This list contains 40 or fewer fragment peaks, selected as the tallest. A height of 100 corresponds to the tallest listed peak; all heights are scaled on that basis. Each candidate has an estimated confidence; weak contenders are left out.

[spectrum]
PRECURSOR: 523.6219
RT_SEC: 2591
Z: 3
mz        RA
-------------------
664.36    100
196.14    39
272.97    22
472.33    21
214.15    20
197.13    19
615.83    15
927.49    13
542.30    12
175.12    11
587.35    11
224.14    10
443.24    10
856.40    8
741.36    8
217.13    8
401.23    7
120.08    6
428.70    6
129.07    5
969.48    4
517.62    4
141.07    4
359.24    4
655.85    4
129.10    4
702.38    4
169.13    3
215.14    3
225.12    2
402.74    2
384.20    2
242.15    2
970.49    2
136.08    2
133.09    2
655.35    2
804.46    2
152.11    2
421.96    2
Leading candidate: QLPFRPQDDLLAR (confident)
PTMs: none; Molecular formula: C70H113N21O20; Precursor error: -2.0 ppm; Matched intensity: 65%; Bonds covered: 9 of 12; Protein: Histone-lysine N-methyltransferase 2C (KMT2C, Q8NEZ4); Position in protein: 3948-3960; Neutral mass: 1567.844 Da; Residues the ladder does not order: Q1-L2, P6-Q7, L11-A12
Fragment annotation:
664.36	y(11)²⁺
472.33	y(4)
214.15	a(2)
615.83	y(10)²⁺
927.49	y(8)
542.30	y(9)²⁺
175.12	y(1)
587.35	y(5)
224.14	b(2)-H2O
443.24	y(11)³⁺
741.36	internal-PFRPQD
401.23	internal-PFR
120.08	imm. F
517.62	precursor-H2O³⁺
359.24	y(3)
655.85	y(11)-NH3²⁺
702.38	y(6)
225.12	b(2)-NH3
242.15	b(2)
655.35	y(11)-H2O²⁺

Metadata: Species sampled: Homo sapiens. The spectra were recorded with HCD fragmentation.